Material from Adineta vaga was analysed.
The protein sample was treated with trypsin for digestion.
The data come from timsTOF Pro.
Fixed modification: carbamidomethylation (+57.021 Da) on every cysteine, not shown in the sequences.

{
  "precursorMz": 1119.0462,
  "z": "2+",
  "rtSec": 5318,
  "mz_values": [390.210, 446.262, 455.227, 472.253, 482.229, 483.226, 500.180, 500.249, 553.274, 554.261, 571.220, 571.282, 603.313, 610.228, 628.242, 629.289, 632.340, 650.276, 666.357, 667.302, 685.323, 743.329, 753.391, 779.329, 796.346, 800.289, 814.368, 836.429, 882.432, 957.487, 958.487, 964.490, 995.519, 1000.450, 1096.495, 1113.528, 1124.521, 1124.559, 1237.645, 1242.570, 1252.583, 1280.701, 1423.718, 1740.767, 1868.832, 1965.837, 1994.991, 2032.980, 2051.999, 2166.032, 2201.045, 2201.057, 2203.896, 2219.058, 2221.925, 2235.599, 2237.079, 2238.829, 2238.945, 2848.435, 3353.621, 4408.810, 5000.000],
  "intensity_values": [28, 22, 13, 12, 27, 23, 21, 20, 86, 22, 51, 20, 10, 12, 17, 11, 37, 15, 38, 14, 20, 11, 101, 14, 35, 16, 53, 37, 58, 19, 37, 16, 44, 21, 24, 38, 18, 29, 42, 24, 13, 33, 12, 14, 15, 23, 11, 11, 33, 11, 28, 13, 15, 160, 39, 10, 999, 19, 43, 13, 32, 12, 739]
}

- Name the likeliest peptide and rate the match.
  SNGGALANEWLELESLYQSR
Estimated confidence: very high, 99%

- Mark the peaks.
  390.210  y3 +QSR
553.274  y4 +Y
666.357  y5 +L
753.391  y6 +S
882.432  y7 +E
995.519  y8 +L
1124.559  y9 +E
1237.645  y10 +L
1423.718  y11 +W
500.249  b6
571.282  b7 +A
685.323  b8 +N
814.368  b9 +E
1000.450  b10 +W
1113.528  b11 +L
1242.570  b12 +E
482.229  b6-H2O
483.226  b6-NH3
554.261  b7-NH3
796.346  b9-H2O
1096.495  b11-NH3
472.253  a6
2237.079  parent

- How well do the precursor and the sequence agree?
  m/z (calc) = 1119.0453; error = +0.8 ppm.